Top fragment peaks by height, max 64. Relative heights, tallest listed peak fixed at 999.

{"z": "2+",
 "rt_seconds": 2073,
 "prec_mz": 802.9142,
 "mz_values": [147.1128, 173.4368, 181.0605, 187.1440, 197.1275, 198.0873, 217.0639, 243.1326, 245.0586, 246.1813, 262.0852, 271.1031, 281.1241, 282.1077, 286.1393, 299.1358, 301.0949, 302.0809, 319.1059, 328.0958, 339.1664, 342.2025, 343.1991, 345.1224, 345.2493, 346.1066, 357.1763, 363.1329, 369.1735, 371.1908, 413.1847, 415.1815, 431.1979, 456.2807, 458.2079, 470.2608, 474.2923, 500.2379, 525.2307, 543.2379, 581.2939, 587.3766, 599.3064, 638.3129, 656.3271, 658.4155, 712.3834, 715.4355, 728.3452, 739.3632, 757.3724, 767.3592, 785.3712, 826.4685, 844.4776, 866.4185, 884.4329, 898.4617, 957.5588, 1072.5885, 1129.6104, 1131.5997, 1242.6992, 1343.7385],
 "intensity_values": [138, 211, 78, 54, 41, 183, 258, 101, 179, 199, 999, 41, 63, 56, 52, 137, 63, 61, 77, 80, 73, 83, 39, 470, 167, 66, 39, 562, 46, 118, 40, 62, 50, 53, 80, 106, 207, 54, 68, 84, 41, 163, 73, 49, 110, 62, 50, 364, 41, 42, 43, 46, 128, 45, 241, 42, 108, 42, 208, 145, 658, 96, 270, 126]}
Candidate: M[Oxidation]NTLGDLEGALEVVK (firm)
Molecular formula: C68H117N17O25S | Explained intensity: 70% | Protein: CO-methylating acetyl-CoA synthase (CD630_07280, Q189S5) | Position in protein: 55-69 | Species: Clostridioides difficile | Order not fixed by the main ion series: M1-N2
Interpreted peaks:
147.1128	y1
198.0873	b2-CH4SO
243.1326	LE internal
245.0586	b2-NH3
246.1813	y2
262.0852	b2
286.1393	LGD internal
299.1358	b3-CH4SO
342.2025	LEV internal
345.1224	b3-H2O
345.2493	y3
346.1066	b3-NH3
363.1329	b3
371.1908	LEGA internal
415.1815	GDLE internal
456.2807	y4-H2O
458.2079	b4-H2O
474.2923	y4
587.3766	y5
658.4155	y6
715.4355	y7
826.4685	y8-H2O
844.4776	y8
957.5588	y9
1072.5885	y10
1129.6104	y11
1242.6992	y12
1343.7385	y13

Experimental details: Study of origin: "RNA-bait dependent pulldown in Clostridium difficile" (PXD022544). The sample is from Clostridioides difficile 630. Sample conditions: strain: 630; material: cell lysate; extract: RNA-bait pull-down eluate (streptavidin beads). Digestion of the proteins employed trypsin. These are HCD spectra acquired on Orbitrap Fusion.